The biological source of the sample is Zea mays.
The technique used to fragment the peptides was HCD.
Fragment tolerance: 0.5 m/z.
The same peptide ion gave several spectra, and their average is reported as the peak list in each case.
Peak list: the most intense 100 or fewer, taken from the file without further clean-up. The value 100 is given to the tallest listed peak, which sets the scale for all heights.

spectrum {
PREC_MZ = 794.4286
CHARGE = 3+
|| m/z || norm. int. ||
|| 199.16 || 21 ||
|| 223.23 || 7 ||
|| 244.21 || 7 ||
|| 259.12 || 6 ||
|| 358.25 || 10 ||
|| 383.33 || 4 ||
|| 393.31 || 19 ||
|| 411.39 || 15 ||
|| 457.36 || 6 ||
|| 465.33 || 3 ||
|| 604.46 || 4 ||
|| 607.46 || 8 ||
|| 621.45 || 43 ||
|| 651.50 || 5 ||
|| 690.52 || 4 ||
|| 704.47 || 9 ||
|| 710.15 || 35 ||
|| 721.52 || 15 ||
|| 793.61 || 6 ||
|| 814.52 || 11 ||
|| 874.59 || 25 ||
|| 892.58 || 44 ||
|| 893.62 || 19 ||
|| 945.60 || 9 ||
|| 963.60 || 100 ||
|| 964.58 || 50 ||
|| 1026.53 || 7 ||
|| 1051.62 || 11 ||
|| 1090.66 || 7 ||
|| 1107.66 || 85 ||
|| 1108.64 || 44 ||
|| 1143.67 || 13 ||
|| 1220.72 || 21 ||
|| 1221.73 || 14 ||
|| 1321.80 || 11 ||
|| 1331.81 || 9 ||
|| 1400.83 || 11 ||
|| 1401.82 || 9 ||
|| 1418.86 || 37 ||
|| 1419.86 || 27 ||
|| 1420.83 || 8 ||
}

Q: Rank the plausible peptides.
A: LHLGEAVTAAPTIGSNVEEVVFK
Conf.: very high

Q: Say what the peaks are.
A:
393.31: y3
1107.66: y10
1220.72: y11
1321.80: y12
411.39: b8++
892.58: b9
1331.81: b14
604.46: y5-NH3
1090.66: y10-NH3
874.59: b9-H2O
1143.67: b12-H2O
223.23: a2
621.45: y5 or b6
710.15: y13++ or b15++
963.60: y8 or b10
1400.83: b15-H2O or y13-H2O
1418.86: y13 or b15
893.62: b9 iso1
1108.64: y10 iso1
1221.73: y11 iso1

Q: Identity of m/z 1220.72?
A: For m/z 1220.72, the assignment is y11: the last 11 residues (IGSNVEEVVFK), charge 1+.

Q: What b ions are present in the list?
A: b8, b9 and b14.

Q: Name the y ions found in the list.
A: y3, y10, y11 and y12.